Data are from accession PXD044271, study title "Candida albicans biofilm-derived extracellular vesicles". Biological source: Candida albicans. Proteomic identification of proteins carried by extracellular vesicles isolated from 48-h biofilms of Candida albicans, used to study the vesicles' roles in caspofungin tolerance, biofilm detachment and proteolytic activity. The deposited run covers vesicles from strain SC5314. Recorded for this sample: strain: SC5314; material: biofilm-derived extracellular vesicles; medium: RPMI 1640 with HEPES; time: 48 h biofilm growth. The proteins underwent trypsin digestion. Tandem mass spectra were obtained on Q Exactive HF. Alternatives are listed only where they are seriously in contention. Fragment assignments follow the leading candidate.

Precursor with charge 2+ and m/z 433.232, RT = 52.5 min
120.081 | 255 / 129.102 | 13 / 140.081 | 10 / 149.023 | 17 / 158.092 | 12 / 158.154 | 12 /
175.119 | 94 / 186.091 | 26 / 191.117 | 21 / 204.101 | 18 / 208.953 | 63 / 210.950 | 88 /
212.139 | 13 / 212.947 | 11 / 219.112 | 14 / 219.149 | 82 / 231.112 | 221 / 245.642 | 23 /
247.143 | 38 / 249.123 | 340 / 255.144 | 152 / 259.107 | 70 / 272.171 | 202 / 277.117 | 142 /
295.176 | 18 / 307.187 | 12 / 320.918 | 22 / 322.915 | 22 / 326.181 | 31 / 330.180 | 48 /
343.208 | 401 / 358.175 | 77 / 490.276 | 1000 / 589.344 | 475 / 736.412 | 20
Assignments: 175.119 (y1+), 272.171 (y2+), 343.208 (y3+), 490.276 (y4+), 245.642 (y4++), 589.344 (y5+), 295.176 (y5++), 736.412 (y6+), 277.117 (b2+), 158.092 (y1-NH3+), 255.144 (y2-NH3+), 326.181 (y3-NH3+), 259.107 (b2-H2O+), 358.175 (b3-H2O+), 249.123 (a2+), 191.117 (internal FA-CO), 219.112 (internal FA), 219.149 (internal FV-CO), 247.143 (internal FV), 120.081 (imm(F))
ID: EFVFAPR (high)
Formula: C42H60N10O10
Monoisotopic mass: 864.4494 Da
Matched intensity: 85%
Cleavages seen: 6 of 6
Taxon: Candida albicans
Observed mass: 864.449 Da